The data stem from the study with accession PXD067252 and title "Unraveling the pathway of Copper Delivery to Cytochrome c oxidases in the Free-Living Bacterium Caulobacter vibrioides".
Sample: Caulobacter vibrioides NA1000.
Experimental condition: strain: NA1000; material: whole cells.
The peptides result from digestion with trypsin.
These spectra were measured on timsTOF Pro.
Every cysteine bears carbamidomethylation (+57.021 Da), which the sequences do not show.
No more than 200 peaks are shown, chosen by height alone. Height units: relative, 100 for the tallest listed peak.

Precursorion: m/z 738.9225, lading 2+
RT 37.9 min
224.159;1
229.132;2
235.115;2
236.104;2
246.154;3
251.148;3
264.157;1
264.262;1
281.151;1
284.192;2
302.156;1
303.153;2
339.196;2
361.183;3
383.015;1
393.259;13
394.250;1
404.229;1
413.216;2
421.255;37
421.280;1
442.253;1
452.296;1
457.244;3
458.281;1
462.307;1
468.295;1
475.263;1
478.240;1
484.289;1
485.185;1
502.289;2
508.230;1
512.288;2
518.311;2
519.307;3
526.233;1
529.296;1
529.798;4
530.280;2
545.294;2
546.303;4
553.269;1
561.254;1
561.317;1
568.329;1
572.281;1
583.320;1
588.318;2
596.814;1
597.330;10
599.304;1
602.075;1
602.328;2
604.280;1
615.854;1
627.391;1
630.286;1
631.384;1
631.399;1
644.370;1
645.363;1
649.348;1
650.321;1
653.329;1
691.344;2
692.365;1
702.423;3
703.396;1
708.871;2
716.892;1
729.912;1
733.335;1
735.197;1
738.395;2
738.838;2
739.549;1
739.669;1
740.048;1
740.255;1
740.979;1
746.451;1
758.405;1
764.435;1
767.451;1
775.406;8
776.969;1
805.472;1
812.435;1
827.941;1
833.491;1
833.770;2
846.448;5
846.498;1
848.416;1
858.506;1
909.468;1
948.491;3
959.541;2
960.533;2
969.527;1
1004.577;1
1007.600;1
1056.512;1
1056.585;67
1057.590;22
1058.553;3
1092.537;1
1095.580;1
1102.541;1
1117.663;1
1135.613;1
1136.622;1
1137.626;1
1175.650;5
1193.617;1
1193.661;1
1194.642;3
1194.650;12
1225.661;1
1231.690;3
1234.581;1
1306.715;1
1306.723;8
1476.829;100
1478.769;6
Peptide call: AVIHPLAMVAIDAR (confidence 99%)
Mods: none | Elemental formula: C66H113N19O17S | Mass error: +1.5 ppm | Bond coverage: 12 of 13 | Protein match: NAD kinase (nadK, P58056) | Residues: 96-109 | Order not shown by the fragments: A13-R14
Explained peaks: 246.154 (y2), 361.183 (y3), 545.294 (y5), 644.370 (y6), 775.406 (y7), 846.448 (y8), 959.541 (y9), 1056.585 (y10), 1193.661 (y11), 597.330 (y11^2+), 1306.723 (y12), 703.396 (y13^2+), 284.192 (b3), 421.255 (b4), 518.311 (b5), 631.384 (b6), 702.423 (b7), 502.289 (b10^2+), 1231.690 (b12), 229.132 (y2-NH3), 457.244 (y4-NH3), 1175.650 (y11-H2O), 588.318 (y11-H2O^2+), 645.363 (y12-NH3^2+), 393.259 (a4), 729.912 (prec-H2O^2+), 1476.829 (prec), 251.148 (internal-IH), 512.288 (internal-PLAMV), 1057.590 (y10 13C)